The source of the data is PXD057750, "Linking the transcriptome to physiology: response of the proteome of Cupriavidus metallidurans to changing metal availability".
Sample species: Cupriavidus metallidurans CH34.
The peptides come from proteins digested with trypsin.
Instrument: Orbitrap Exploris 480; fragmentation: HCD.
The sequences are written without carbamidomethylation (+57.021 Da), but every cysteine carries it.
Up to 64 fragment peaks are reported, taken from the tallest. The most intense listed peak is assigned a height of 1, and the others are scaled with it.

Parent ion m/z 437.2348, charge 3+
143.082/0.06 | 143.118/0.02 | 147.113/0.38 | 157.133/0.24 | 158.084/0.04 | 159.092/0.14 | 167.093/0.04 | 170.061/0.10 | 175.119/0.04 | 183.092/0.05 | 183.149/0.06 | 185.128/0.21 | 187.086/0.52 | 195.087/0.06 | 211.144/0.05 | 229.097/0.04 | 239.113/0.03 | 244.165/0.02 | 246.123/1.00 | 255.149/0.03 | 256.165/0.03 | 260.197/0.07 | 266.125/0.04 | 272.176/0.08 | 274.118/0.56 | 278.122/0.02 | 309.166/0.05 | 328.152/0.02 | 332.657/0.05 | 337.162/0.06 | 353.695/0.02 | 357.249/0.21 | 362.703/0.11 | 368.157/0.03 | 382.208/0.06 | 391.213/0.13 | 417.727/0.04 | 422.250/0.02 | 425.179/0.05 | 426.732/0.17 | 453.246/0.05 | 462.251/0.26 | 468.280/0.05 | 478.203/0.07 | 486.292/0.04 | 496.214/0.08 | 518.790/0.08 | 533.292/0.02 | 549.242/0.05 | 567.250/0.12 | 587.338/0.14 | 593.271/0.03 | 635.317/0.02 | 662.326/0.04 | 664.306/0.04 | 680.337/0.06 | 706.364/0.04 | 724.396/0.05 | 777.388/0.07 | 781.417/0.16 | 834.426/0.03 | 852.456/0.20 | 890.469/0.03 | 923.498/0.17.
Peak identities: 147.113 y1 +K, 260.197 y2 +L, 357.249 y3 +P, 486.292 y4 +E, 587.338 y5 +T, 724.396 y6 +H, 362.703 y6++, 781.417 y7 +G, 391.213 y7++, 852.456 y8 +A, 426.732 y8++, 923.498 y9 +A, 462.251 y9++, 518.790 y10++ +I, 274.118 b2 +SW, 468.280 y4-H2O, 353.695 y6-H2O++, 382.208 y7-H2O++, 417.727 y8-H2O++, 453.246 y9-H2O++, 246.123 a2, 143.082 internal AA, 157.133 internal IA-CO, 167.093 internal GH-CO, 183.149 internal PL-CO, 185.128 internal IA, 195.087 internal GH, 211.144 internal PL, 239.113 internal HT, 256.165 internal IAA, 266.125 internal AGH, 328.152 internal TEP, 337.162 internal AAGH, 368.157 internal HTE, 425.179 internal GHTE, 159.092 immonium W
Suggested sequence: SWIAAGHTEPLK (99%)
Mods: none; Formula: C60H92N16O17; Calculated mass: 1308.6826 Da; Cleavages seen: 10 of 11; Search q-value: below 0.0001; From protein: Isoquinoline 1-oxidoreductase subunit beta (iorB, Q1LQU5); Location: 442-453; Measured neutral mass: 1308.683 Da